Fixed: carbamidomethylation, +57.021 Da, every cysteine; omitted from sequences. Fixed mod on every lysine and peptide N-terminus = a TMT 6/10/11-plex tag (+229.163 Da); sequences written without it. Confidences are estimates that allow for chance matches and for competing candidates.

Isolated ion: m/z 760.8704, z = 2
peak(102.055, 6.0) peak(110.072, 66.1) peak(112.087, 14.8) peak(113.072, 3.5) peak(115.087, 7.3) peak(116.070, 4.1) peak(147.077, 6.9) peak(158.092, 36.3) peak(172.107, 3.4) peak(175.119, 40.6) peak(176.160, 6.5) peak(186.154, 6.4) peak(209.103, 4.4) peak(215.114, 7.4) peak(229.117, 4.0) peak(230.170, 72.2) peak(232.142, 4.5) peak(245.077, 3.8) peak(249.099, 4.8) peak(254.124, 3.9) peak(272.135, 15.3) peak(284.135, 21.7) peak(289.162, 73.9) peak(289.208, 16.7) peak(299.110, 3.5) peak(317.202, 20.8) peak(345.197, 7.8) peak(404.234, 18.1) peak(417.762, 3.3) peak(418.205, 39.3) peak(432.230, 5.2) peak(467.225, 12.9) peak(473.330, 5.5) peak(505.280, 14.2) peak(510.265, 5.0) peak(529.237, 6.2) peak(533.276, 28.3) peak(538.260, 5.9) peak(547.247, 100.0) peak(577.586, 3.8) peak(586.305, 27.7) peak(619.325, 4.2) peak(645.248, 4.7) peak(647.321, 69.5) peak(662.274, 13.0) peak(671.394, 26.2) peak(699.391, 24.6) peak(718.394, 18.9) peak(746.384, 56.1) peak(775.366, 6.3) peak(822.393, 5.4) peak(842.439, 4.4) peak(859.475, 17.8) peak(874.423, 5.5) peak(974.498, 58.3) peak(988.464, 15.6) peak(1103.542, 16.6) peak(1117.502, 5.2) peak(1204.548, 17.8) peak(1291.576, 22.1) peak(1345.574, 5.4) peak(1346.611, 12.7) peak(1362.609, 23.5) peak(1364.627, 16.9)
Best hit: SSENVLDEEGGR
ID confidence: 0.99
Modified residues: only the fixed ones
Calculated mass: 1519.7317 Da
Precursor mass error: -3.6 ppm
Matched intensity: 71%
Bonds covered: 11 of 11
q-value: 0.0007
Residues whose order the peaks leave open: none
Ions assigned:
ion	m/z
imm E	102.055
imm R-NH3	112.087
y1-NH3	158.092
y1	175.119
y2-NH3	215.114
int(LD)	229.117
tag ion	230.170
y2	232.142
int(DE)	245.077
y3-NH3	272.135
y3	289.162
a1	289.208
b1	317.202
b2	404.234
y4	418.205
a3	505.280
y5-H2O	529.237
b3	533.276
y5	547.247
a4	619.325
y6-NH3	645.248
b4	647.321
y6	662.274
a5	718.394
b5	746.384
y7	775.366
b6-NH3	842.439
b6	859.475
y8	874.423
b7	974.498
y9	988.464
b8	1103.542
y10	1117.502
y11	1204.548
b11	1346.611

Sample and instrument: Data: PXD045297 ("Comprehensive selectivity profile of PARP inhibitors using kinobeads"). The sample originates from Homo sapiens. Kinobeads competition pull-down with PARP inhibitors (olaparib, talazoparib, niraparib) in a lysate mix of human cell lines and placenta, in a 9-point dose-response with TMT quantification. The aim is to find kinase off-targets of each inhibitor. Experimental condition: material: lysate mix of HEK293, K-562, HepG2 cells and placenta; method: kinobeads pull-down, TMT labelled. The protease here was trypsin.